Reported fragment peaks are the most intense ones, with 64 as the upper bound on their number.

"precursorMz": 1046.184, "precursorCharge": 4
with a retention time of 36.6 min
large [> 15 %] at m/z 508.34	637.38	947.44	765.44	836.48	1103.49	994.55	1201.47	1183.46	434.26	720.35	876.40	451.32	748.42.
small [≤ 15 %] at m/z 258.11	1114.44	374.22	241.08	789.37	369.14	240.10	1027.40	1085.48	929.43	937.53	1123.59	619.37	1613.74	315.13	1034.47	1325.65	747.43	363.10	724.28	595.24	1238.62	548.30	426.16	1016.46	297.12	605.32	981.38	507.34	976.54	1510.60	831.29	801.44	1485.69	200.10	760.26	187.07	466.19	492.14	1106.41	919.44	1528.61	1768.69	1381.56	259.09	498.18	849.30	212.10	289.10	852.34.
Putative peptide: [TMTpro]-EGGGDS[Phospho]SASS[Phospho]PTEEEQEQGEIGAC[Carbamidomethyl]SDEGTAQEGK[TMTpro]
ID confidence: 70%
Not ruled out: [TMTpro]-EGGGDSS[Phospho]ASS[Phospho]PTEEEQEQGEIGAC[Carbamidomethyl]SDEGTAQEGK[TMTpro] (15%); [TMTpro]-EGGGDS[Phospho]SASSPT[Phospho]EEEQEQGEIGAC[Carbamidomethyl]SDEGTAQEGK[TMTpro] (5%)
The peaks do not settle the modification site.
Protein match: MARCKS-related protein (MARCKSL1, P49006)
Protein positions: 111-144
Precursor neutral mass: 4180.707 Da
Ion assignments for the leading candidate: y1 at 451.32, y2 at 508.34, y3 at 637.38, y4 at 765.44, y5 at 836.48, y6 at 937.53, y7 at 994.55, y8 at 1123.59, y9 at 1238.62, y10 at 1325.65, y11 at 1485.69, y13 at 1613.74, b1 at 434.26, b3 at 548.30, b4 at 605.32, b5 at 720.35, y3-18 at 619.37, y4-18 at 747.43, y4-17 at 748.42, y4-18(2+) at 374.22, y7-18 at 976.54, b6-98 at 789.37, b7-98 at 876.40, b8-98 at 947.44, b8-18 at 1027.40, b9-98 at 1034.47, b9-18 at 1114.44, b10-98 at 1201.47, b13-98 at 1528.61, GE internal at 187.07, AQ internal at 200.10, EQ-18 internal at 240.10, EE-18 internal at 241.08, EQ internal at 258.11, EE internal at 259.09, GAC[Carbamidomethyl] internal at 289.10, EQG-18 internal at 297.12, EQG internal at 315.13, C[Carbamidomethyl]SD internal at 363.10, C[Carbamidomethyl]SDE internal at 492.14

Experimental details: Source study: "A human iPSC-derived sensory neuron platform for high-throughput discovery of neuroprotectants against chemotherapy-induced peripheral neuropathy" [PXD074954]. This one is from Homo sapiens. Recorded for this sample: run type: fraction series; extract: Fe-NTA phosphopeptide enrichment; fraction: 5. Digestion of the proteins employed trypsin. Peptides were fragmented with HCD and the spectra were recorded on Orbitrap Ascend.